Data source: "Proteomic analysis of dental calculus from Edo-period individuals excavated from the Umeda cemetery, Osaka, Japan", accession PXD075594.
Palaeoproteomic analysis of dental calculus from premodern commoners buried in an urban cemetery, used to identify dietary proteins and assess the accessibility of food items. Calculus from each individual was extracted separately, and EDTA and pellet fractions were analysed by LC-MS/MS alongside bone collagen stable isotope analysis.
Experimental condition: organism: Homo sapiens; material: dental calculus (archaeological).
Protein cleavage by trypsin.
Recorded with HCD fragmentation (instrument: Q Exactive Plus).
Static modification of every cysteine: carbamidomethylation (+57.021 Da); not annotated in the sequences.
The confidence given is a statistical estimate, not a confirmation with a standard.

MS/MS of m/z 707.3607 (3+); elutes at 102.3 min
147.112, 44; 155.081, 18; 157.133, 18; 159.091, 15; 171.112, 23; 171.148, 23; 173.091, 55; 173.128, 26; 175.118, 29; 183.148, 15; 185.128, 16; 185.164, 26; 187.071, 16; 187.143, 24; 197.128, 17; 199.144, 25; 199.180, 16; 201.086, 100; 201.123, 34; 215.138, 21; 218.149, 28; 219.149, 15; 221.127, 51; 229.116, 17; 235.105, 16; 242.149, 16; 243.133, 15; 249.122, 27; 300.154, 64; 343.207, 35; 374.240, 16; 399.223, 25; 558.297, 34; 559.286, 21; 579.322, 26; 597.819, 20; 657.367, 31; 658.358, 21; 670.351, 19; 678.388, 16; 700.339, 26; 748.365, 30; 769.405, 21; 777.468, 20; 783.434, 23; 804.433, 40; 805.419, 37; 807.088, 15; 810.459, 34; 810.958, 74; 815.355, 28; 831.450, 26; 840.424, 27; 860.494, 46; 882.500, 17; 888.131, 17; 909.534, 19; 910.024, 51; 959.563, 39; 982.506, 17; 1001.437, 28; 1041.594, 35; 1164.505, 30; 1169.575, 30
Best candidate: IGDRVQ[Deamidated]IVGDDFFVTNPAR
Reliability: strong, 95%
Could also be: nothing close
Molecular formula: C94H146N26O30; Share of listed intensity explained: 16%; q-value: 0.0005; Precursor neutral mass: 2119.060 Da
Peak identities: 804.433 y7+, 343.207 y3+, 558.297 y5+, 657.367 y6+, 1169.575 b11+, 175.118 y1+, 171.112 b2+, 783.434 b7+, 670.351 b6+, 882.500 b8+